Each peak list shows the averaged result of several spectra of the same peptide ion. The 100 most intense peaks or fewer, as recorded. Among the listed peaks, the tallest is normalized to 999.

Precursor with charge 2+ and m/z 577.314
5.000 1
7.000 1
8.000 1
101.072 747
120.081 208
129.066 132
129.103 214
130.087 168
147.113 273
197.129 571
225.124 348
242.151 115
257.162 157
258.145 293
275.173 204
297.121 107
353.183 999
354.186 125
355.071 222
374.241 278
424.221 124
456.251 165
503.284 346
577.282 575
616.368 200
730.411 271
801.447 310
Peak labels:
101.072 → Imm-Q
129.103 → y1-18
130.087 → y1-17
147.113 → y1
197.129 → a2
225.124 → b2
242.151 → int. LQ
257.162 → y2-18
258.145 → y2-17
275.173 → y2
353.183 → b3
354.186 → b3 isotope
374.241 → y3
424.221 → b4
456.251 → y8-18^2+
503.284 → y4
616.368 → y5
730.411 → y6
801.447 → y7
Best hit: Q(-17.03)LQANIEVQK
Certainty: very strong, 99%
Runners-up: -
Mods: cyclisation to pyroglutamate on Q1
Molecular formula: C50H84N14O17
Cleavages seen: 8 of 9
Protein: Multidrug export protein EmrA (emrA, P27303)
Residues: 124-133
Taxon: Escherichia coli
Order taken from the database: Q1-L2

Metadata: Organism(s): Escherichia coli. The spectra were recorded with HCD fragmentation.